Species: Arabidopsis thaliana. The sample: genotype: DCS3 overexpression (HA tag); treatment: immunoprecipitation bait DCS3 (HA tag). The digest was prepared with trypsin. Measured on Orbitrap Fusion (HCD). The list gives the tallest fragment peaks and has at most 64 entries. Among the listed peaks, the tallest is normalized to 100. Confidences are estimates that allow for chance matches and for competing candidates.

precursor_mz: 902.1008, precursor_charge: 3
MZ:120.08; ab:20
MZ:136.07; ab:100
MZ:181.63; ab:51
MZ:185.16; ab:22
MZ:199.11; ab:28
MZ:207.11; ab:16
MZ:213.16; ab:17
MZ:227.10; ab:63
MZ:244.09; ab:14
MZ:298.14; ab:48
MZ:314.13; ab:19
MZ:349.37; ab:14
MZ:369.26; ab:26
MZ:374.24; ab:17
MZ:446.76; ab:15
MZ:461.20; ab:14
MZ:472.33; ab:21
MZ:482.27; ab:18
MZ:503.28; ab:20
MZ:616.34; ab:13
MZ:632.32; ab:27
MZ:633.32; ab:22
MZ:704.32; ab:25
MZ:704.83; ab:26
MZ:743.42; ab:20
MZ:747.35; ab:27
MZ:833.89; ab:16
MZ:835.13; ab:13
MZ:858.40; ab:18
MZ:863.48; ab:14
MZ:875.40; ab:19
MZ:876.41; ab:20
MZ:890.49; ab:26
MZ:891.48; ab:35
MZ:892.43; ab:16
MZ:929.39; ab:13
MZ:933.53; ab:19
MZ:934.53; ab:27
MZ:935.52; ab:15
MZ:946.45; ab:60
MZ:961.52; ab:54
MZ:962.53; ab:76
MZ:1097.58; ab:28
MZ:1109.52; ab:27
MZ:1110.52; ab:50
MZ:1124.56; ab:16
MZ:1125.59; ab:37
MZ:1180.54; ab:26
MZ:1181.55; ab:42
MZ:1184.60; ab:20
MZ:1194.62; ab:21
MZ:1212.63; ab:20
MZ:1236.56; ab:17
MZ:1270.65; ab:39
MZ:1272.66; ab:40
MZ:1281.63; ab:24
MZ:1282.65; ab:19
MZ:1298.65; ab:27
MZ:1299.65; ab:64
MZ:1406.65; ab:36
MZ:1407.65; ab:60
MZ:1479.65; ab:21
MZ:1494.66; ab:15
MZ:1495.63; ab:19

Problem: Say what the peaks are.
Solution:
y3: 374.24
y4: 503.28
y5: 632.32
y6: 747.35
y8: 946.45
y10: 1180.54
y12: 1406.65
b2: 213.16
b3: 369.26
b7: 743.42
b8: 890.49
b9: 961.52
b12: 1298.65
b12-NH3: 1281.63
a2: 185.16
a9: 933.53
a12: 1270.65
internal PEA: 298.14
internal SPE: 314.13
internal PEAY: 461.20
immonium F: 120.08
immonium Y: 136.07
y12 isotope: 1407.65

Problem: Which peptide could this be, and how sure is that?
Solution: VLRPGGYFAYSSPEAYAQDEENLK (prob. 0.99)

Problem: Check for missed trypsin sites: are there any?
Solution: No missed cleavages.

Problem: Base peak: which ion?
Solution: Identity of m/z 136.07: immonium Y - the immonium ion of tyrosine.

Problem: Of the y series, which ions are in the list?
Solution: y3, y4, y5, y6, y8, y10 and y12.

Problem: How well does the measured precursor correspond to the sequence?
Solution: theoretical_mz=902.1012; error=-0.4 ppm.